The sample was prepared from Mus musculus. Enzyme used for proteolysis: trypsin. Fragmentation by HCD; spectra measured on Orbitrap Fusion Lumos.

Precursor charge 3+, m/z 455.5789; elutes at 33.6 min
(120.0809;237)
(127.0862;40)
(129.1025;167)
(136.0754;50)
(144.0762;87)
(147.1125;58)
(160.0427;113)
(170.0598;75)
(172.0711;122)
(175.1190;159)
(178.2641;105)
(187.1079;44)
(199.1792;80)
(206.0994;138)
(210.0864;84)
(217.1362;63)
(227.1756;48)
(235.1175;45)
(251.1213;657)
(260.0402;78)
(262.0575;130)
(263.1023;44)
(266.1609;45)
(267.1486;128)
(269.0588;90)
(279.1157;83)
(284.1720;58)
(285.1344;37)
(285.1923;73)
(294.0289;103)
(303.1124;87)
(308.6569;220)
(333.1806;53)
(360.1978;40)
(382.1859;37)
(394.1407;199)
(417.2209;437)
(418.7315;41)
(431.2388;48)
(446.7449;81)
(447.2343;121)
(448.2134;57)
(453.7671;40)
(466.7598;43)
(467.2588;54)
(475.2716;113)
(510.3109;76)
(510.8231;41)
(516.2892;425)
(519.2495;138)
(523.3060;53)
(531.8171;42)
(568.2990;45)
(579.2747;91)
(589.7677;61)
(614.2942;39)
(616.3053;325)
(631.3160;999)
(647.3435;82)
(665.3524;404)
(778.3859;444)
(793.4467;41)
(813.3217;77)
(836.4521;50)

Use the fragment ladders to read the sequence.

With a charge of 3+, the precursor at m/z 455.5789 amounts to 1363.715 Da as a neutral molecule.

Series: y; read from: C-terminus; start: water plus a proton (19.018):
y1 147.1125: +128.0947 = K
y2 284.1720: +137.0595 = H
y3 431.2388: +147.0668 = F
y4 568.2990: +137.0602 = H
y5 665.3524: +97.0534 = P
y6 836.4521: +171.0997 = K(+43.01)
From the final y ion to the full peptide (MH+): 528.27 = an unassigned stretch

b series, N-terminal residue first, counted from a proton (1.007):
b2 172.0711: +171.0638 = maybe G + N; order not shown
b3 303.1124: +131.0413 = M

Across the two ladders, b 303.1124 to the complement of y 836.4521: 226.16 = maybe L/I + L/I

Partial sequence: (171.0638 Da)M(226.16 Da)K[+43.0058]PHFHK.

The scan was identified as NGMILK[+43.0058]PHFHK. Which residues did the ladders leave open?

The gap of 171.0638 is NG, calculated 171.064.
The gap of 226.16 is IL, calculated 226.168.
Total: 1363.718 Da calculated, 1363.715 Da from the precursor.

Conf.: 0.90
Marked peaks: {"120.0809": "imm(F)", "129.1025": "y1-H2O", "144.0762": "a2", "147.1125": "y1", "172.0711": "b2", "266.1609": "y2-H2O", "267.1486": "y2-NH3", "284.1720": "y2", "303.1124": "b3", "333.1806": "y5++", "382.1859": "int. PHF", "418.7315": "y6++", "431.2388": "y3", "466.7598": "y7-NH3++", "475.2716": "y7++", "519.2495": "int. PHFH", "523.3060": "y8-NH3++", "531.8171": "y8++", "568.2990": "y4", "665.3524": "y5", "836.4521": "y6"}